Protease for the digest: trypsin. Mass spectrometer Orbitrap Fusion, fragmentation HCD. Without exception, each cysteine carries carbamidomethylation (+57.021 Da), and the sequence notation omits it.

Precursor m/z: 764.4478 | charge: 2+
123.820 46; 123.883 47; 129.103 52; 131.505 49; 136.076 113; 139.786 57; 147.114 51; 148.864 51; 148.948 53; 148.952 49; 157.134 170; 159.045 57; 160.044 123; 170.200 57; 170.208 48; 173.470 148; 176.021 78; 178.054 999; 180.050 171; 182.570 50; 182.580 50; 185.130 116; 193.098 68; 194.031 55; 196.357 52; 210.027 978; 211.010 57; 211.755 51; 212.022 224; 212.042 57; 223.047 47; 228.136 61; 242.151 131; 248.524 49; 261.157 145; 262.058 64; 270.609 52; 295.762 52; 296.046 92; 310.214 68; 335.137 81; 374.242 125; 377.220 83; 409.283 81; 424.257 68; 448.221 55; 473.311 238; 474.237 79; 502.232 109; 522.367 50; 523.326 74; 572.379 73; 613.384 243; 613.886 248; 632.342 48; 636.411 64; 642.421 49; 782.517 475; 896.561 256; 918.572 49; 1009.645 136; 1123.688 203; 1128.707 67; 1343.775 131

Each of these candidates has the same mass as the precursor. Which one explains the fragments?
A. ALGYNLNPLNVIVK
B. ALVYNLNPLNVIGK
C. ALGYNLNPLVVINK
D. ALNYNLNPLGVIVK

Best fit: C
Totals of matched b and y ions: 10 for A, 3 for B, 13 for C and 3 for D.

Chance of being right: 0.99
Matched peaks: y7 = 782.517, y8 = 896.561, y4 = 473.311, y10 = 1123.688, a2 = 157.134, y2 = 261.157, y9 = 1009.645, y12 = 1343.775, b3 = 242.151, y3 = 374.242, b2 = 185.130, imm(Y) = 136.076, b5-NH3 = 502.232, int GYN = 335.137, int PLVV = 409.283, y5 = 572.379, int PLV = 310.214, int NPLV = 424.257, int PLVVIN = 636.411, int LGYN = 448.221, y1-H2O = 129.103, y1 = 147.114, int PLVVI = 522.367, b6 = 632.342